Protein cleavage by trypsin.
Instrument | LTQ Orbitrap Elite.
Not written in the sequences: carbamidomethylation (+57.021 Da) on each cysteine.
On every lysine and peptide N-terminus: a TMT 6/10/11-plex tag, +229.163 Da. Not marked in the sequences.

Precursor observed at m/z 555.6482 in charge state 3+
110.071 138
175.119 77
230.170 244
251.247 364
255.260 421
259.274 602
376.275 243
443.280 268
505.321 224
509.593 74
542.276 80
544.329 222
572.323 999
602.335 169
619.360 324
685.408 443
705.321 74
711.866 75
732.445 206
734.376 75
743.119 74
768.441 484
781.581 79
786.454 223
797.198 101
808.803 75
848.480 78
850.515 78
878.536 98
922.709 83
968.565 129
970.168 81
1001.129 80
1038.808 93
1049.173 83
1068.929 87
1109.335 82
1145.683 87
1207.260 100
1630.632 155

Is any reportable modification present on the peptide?
Yes. Reportable: oxidation on M6.

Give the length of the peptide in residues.
A total of 10 residues.

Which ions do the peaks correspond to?
mz,ion
230.170,whole tag
376.275,y1
443.280,b2
505.321,y2
544.329,a3
572.323,b3
602.335,y3-17
619.360,y3
685.408,b4
732.445,y4
768.441,b5-18
786.454,b5

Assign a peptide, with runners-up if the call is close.
VNELTM(+15.99)LNEK (0.99)

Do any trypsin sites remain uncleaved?
None present.

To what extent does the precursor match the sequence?
We calculate m/z 555.6480, so the error is +0.4 ppm.